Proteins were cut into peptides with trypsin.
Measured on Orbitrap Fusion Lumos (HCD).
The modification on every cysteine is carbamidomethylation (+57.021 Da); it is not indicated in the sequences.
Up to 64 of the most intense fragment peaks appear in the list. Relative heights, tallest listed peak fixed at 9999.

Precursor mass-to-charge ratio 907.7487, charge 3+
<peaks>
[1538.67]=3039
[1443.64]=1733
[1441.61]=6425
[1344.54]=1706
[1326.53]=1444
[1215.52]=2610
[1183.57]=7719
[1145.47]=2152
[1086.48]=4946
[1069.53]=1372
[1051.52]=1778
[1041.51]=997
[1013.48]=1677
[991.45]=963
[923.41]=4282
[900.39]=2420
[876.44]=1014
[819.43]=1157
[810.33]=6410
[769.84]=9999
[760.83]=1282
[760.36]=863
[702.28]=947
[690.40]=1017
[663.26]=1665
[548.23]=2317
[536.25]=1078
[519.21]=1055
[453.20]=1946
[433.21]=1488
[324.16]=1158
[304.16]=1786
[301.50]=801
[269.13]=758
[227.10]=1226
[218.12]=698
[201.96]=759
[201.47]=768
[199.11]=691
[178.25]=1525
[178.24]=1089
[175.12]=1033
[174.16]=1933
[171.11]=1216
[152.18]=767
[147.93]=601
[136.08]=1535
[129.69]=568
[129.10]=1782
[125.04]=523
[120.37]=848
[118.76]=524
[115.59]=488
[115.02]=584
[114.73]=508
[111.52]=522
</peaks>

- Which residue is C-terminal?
  Arginine, written R.

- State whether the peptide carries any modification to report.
  None to report.

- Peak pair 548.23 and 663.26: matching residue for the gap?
  Gap 115.03: aspartate (D), residue mass 115.03.

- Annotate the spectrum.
  y1 +R at 175.12; y2 +E at 304.16; y3 +E at 433.21; y4 +D at 548.23; y5 +D at 663.26; y6 +F at 810.33; y7 +I at 923.41; y8 +Y at 1086.48; y9 +E at 1215.52; y11 +PE at 1441.61; y12 +P at 1538.67; y12++ at 769.84; b2 +VA at 171.11; b7 at 690.40; b8 +E at 819.43; b10 +SY at 1069.53; b11 +N at 1183.57; y7-H2O++ at 453.20; y10-H2O at 1326.53; y12-H2O++ at 760.83; b10-H2O at 1051.52; internal PT at 199.11; internal PE at 227.10; internal PPE at 324.16; internal PEEY at 519.21; internal PTHAE at 536.25; imm. Y at 136.08

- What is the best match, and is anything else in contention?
  VALPTHAESYNPPEEYIFDDEER (prob. 99%)

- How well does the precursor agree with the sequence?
  The calculated m/z comes out at 907.7487, for an error of 0.0 ppm.

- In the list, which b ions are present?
  b2, b7, b8, b10 and b11.

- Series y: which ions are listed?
  y1, y2, y3, y4, y5, y6, y7, y8, y9, y11 and y12.